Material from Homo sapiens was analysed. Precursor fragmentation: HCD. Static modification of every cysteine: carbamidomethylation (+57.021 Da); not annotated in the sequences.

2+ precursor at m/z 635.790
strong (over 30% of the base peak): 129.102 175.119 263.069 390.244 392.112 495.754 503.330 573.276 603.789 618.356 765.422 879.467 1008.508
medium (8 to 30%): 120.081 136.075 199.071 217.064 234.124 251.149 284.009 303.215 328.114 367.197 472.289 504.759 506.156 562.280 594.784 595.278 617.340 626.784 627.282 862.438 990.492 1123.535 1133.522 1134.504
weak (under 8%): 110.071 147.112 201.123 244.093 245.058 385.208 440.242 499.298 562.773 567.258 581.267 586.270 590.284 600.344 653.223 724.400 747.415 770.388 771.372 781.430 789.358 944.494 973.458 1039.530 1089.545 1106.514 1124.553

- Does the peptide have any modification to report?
  Yes, specifically oxidation on M1.

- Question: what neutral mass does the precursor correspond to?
  From (m/z − 1.00728) × 2 we get 1269.565 Da.

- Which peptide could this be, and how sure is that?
  * M[Oxidation]DENFDLSKR (prob. 0.99)

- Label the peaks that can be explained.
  {"120.081": "imm(F)", "175.119": "y1", "199.071": "b2-CH4SO", "201.123": "internal LS", "244.093": "internal EN", "245.058": "b2-H2O", "263.069": "b2", "303.215": "y2", "328.114": "b3-CH4SO", "390.244": "y3", "392.112": "b3", "440.242": "y7 2+", "495.754": "y8-H2O 2+", "503.330": "y4", "504.759": "y8 2+", "506.156": "b4", "600.344": "y5-H2O", "603.789": "p-CH4SO 2+", "618.356": "y5", "626.784": "p-H2O 2+", "627.282": "p-NH3 2+", "653.223": "b5", "747.415": "y6-H2O", "765.422": "y6", "862.438": "y7-NH3", "879.467": "y7", "990.492": "y8-H2O", "1008.508": "y8", "1106.514": "y9-NH3", "1123.535": "y9"}

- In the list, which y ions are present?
  y1, y2, y3, y4, y5, y6, y7, y8 and y9.

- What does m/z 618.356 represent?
  m/z 618.356 = y5; the last 5 residues (DLSKR), charge 1+.

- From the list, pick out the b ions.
  b2, b3, b4 and b5.

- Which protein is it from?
  Calcium-binding and coiled-coil domain-containing protein 2 (CALCOCO2, Q13137), residues 304 to 313.